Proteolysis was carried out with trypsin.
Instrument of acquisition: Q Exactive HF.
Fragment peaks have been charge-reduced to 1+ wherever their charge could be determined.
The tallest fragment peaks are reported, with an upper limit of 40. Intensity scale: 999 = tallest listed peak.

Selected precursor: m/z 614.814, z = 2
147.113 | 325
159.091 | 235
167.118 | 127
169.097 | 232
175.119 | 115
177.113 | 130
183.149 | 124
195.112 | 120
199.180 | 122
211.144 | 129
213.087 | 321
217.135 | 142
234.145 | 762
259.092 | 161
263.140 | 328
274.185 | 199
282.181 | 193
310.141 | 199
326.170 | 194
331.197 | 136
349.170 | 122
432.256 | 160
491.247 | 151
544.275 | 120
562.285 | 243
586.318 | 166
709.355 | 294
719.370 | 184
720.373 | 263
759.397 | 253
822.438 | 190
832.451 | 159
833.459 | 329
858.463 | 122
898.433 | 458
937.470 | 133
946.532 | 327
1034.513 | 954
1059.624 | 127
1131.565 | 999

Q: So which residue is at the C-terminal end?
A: Lysine, symbol K.

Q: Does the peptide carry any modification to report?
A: No reportable modification.

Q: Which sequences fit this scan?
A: PPPDIFAAADSK - 99%

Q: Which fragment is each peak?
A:
m/z 147.113: y1
m/z 167.118: a2
m/z 195.112: b2
m/z 213.087: int PD
m/z 234.145: y2
m/z 310.141: int PPD
m/z 326.170: int PDI
m/z 349.170: y3
m/z 491.247: y5
m/z 544.275: y6-H2O
m/z 562.285: y6
m/z 709.355: y7
m/z 720.373: b7-H2O
m/z 822.438: y8
m/z 937.470: y9
m/z 1034.513: y10
m/z 1131.565: y11

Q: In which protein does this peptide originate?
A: AT-rich interactive domain-containing protein 1A (ARID1A, O14497), residues 1113 to 1124.

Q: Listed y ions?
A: y1, y2, y3, y5, y6, y7, y8, y9, y10 and y11.

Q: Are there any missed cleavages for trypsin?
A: No.